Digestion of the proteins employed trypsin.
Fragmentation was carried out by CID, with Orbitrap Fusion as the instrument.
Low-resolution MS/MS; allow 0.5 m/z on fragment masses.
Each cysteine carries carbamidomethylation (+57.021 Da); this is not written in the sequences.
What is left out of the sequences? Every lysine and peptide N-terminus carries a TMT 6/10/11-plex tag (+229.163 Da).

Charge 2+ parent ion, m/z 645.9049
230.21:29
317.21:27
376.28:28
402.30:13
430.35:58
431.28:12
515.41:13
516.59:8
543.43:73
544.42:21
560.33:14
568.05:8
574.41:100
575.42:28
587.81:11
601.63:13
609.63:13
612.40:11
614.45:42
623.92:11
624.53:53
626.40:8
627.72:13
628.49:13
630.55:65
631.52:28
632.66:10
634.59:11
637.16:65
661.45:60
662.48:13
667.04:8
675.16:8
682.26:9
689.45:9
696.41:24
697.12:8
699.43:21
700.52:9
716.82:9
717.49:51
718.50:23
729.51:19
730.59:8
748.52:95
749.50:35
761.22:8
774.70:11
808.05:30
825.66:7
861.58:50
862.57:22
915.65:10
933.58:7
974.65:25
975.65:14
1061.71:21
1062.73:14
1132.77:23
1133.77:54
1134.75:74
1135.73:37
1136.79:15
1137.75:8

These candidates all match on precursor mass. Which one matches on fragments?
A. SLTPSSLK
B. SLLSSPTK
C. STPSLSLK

Pick B, SLLSSPTK. The matched b and y ions number 8 for A, 12 for B and 6 for C.

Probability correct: 0.99
Peak labels: [(317.21, "b1"), (376.28, "y1"), (402.30, "a2"), (430.35, "b2"), (431.28, "b2 13C"), (515.41, "a3"), (543.43, "b3"), (544.42, "b3 13C"), (574.41, "y3"), (575.42, "y3 13C"), (612.40, "b4-H2O"), (630.55, "b4"), (631.52, "b4 13C"), (637.16, "precursor-H2O++"), (661.45, "y4"), (662.48, "y4 13C"), (689.45, "a5"), (699.43, "b5-H2O"), (700.52, "b5-H2O 13C"), (717.49, "b5"), (718.50, "b5 13C"), (748.52, "y5"), (749.50, "y5 13C"), (861.58, "y6"), (862.57, "y6 13C"), (915.65, "b7"), (974.65, "y7"), (975.65, "y7 13C")]